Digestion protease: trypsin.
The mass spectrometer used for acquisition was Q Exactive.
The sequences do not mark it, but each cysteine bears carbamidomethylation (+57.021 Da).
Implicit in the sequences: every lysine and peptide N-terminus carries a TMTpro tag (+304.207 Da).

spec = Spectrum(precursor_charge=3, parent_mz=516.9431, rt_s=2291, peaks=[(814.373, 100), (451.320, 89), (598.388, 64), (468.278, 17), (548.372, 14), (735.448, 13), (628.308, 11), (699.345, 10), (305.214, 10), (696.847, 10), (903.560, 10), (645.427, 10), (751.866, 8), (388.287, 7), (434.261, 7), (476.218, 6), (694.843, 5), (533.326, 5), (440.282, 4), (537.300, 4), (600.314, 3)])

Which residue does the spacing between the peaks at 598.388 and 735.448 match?
The spacing comes out at 137.060. That corresponds to histidine (H), residue mass 137.059.

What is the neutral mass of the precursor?
That works out to 1547.807 Da: (m/z − 1.00728) × 3.

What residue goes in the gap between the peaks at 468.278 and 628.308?
Difference 160.030, in line with cysteine (C) with carbamidomethylation (residue mass 160.031).

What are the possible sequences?
YCADHFK
Chance of being right: 0.99

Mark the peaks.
{"305.214": "whole tag", "440.282": "a1", "451.320": "y1", "468.278": "b1", "476.218": "b5 2+", "598.388": "y2", "600.314": "a2", "628.308": "b2", "699.345": "b3", "735.448": "y3", "814.373": "b4"}

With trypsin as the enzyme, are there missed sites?
None.

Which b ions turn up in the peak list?
b1, b2, b3, b4 and b5.